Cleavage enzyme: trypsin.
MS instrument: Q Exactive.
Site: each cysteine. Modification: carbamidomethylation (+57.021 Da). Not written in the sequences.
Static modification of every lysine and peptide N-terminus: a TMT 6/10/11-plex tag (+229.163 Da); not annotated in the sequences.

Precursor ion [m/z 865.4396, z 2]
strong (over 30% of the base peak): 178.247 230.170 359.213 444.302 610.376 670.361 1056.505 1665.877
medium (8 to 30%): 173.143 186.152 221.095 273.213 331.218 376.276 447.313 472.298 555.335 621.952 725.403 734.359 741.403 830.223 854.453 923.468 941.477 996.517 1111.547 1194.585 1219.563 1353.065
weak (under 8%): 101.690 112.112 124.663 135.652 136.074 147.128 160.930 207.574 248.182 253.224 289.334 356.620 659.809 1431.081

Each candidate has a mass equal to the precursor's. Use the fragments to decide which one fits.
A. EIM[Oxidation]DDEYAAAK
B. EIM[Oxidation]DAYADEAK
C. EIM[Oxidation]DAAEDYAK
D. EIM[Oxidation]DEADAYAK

(C)
The number of matched b and y ions is 7 for A, 7 for B, 10 for C and 8 for D.

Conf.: 0.99
Peak assignments:
* 376.276 = y1
* 447.313 = y2
* 610.376 = y3
* 725.403 = y4
* 854.453 = y5
* 996.517 = y7
* 1111.547 = y8
* 359.213 = b1
* 472.298 = b2
* 734.359 = b4
* 1194.585 = y9-64
* 555.335 = b3-64
* 670.361 = b4-64
* 741.403 = b5-64
* 941.477 = b7-64
* 1056.505 = b8-64
* 1219.563 = b9-64
* 331.218 = a1
* 444.302 = a2
* 136.074 = Imm-Y
* 230.170 = whole tag